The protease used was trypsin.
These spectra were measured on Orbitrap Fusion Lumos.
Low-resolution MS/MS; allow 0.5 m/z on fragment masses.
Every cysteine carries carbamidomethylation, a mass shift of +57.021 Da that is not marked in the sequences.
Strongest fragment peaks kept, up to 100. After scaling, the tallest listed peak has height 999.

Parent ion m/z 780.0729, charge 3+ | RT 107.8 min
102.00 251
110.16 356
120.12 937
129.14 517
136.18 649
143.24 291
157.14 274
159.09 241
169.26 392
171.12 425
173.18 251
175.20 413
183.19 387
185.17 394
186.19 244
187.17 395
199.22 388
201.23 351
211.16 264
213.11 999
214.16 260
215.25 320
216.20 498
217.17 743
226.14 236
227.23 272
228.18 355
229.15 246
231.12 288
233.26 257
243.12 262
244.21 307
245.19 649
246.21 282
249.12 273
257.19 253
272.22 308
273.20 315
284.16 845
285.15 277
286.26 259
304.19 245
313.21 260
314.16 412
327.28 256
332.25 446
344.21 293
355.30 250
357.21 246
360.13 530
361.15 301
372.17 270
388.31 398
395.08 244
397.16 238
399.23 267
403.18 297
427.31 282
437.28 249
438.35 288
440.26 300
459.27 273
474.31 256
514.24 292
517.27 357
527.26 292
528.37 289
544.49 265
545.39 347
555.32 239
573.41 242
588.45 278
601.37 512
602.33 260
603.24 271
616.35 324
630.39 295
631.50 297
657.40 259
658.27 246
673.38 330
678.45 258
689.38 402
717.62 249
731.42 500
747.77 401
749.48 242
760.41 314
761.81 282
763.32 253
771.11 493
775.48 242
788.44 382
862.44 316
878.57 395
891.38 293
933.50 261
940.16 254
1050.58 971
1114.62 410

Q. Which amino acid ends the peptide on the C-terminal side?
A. Arginine (R)

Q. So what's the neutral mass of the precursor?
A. 2337.197 Da. Working: subtract the proton mass 1.00728 from the m/z, then multiply by 3.

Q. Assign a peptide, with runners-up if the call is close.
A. NTGVYLTGLQQLGDFTLEAAAR, probability 99%

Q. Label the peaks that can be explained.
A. {"y10": 1050.58, "imm(F)": 120.12, "imm(Y)": 136.18, "a3": 245.19, "b2": 216.20, "y1": 175.20, "y4": 388.31, "y8": 878.57, "b8-H2O": 788.44, "y5": 517.27, "y2-H2O": 228.18, "b13^2+": 673.38, "b3": 273.20, "y6": 630.39, "y2": 246.21, "b11^2+": 588.45, "y1-H2O": 157.14, "b4": 372.17, "b7": 749.48}